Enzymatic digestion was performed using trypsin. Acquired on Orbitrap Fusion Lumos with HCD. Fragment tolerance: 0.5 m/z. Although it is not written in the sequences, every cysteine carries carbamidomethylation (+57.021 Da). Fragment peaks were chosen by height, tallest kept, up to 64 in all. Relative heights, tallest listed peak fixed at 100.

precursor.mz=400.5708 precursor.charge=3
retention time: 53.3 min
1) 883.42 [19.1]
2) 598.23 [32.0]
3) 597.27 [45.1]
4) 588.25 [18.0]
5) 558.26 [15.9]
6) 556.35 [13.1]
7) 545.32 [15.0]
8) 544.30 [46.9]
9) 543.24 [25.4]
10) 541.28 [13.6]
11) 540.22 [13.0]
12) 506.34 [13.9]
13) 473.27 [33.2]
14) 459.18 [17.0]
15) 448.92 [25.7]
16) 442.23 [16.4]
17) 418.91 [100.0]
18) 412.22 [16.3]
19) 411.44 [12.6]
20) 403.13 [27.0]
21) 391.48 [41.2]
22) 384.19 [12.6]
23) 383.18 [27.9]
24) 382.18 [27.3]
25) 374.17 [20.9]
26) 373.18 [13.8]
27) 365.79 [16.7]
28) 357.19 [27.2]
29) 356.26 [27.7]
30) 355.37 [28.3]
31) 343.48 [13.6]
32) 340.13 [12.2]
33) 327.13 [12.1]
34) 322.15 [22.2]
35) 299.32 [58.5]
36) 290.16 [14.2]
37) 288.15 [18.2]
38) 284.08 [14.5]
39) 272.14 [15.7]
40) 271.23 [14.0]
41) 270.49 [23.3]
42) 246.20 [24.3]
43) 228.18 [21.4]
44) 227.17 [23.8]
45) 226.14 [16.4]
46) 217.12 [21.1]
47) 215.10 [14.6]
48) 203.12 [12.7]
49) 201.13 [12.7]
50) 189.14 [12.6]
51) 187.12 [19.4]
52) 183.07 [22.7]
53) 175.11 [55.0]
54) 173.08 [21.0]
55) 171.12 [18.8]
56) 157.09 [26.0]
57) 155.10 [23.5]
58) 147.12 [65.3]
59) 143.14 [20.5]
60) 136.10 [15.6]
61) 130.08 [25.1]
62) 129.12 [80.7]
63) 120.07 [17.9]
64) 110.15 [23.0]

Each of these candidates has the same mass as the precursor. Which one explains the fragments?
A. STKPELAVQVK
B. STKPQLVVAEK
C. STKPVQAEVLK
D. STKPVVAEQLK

Candidate A: STKPELAVQVK. How many b and y ions match? 12 for A, 8 for B, 7 for C and 7 for D.

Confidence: confident
Annotated peaks: y1 +K = 147.12; y2 +V = 246.20; y3 +Q = 374.17; y4 +V = 473.27; y5 +A = 544.30; y8 +PEL = 883.42; y8^2 = 442.23; y9^2 +K = 506.34; b2 +ST = 189.14; b5 +KPE = 543.24; b5^2 = 272.14; y1-H2O = 129.12; y5 iso1 = 545.32